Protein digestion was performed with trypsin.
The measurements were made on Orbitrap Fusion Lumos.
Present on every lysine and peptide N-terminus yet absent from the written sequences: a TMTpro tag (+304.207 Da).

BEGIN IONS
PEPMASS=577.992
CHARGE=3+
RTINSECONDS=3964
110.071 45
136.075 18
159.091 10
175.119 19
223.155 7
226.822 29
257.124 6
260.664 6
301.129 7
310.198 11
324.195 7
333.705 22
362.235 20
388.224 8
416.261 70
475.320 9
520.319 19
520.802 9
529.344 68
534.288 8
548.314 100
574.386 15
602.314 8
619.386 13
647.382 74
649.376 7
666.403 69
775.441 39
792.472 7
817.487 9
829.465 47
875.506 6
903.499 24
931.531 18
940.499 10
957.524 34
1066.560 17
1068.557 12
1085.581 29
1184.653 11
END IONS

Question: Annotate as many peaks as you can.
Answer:
y1	175.119
y4	416.261
y5	529.344
y6	666.403
y6(2+)	333.705
y7	829.465
y8	957.524
y9	1085.581
y10	1184.653
b1	362.235
b2	548.314
b3	647.382
b4	775.441
b5	903.499
b6	1066.560
b7(2+)	602.314
y6-NH3	649.376
y8-NH3	940.499
y9-NH3	1068.557
a2	520.319
a3	619.386
a5	875.506
QQ internal	257.124
YH internal	301.129
immonium H	110.071
immonium Y	136.075
immonium W	159.091

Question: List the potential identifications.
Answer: GWVQQYHIGALR (prob. 99%)

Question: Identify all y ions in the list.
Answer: y1, y4, y5, y6, y7, y8, y9 and y10.

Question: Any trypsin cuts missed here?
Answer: It has none.

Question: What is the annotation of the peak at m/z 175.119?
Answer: The peak at m/z 175.119 is assigned to y1, which represents the last residue (R), charge 1+.

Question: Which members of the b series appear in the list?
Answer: b1, b2, b3, b4, b5, b6 and b7.